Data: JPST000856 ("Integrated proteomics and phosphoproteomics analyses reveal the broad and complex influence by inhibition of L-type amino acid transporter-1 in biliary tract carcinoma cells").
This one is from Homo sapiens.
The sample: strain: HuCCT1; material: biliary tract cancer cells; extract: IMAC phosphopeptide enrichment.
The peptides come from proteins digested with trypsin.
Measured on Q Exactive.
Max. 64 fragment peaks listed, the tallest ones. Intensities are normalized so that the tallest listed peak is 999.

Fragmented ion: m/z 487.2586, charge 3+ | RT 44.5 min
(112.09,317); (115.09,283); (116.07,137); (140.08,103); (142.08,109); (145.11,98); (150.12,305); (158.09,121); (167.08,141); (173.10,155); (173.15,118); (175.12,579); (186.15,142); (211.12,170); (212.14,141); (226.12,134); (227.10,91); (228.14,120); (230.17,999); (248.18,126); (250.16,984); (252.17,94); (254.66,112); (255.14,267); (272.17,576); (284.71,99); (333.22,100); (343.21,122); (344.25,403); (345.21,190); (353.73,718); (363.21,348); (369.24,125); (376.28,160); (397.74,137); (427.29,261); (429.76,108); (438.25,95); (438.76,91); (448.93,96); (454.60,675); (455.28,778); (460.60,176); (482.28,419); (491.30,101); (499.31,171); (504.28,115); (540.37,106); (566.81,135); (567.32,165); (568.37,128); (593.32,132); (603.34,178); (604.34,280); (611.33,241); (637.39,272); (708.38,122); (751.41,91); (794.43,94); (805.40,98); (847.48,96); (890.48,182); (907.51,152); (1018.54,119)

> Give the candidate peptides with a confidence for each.
#1 [+229.1629]-PQLS[+79.9663]PEARPR (firm, 99%)

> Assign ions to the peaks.
y_1 175.12
y_2 272.17
y_4 499.31
y_4^2 250.16
y_6^2 363.21
b_2 455.28
b_3 568.37
y_1-NH3 158.09
y_2-NH3 255.14
y_4-NH3 482.28
y_5-NH3 611.33
y_6-NH3 708.38
y_7-H3PO4 794.43
y_8-H3PO4 907.51
b_2-NH3 438.25
b_4-H3PO4 637.39
a_2 427.29
a_3 540.37
prec-H3PO4^3 454.60
int(PE) 227.10
int(AR) 228.14
imm(R-NH3) 112.09
tag ion 230.17

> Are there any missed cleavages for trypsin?
Zero.

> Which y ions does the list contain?
y1, y2, y4 and y6.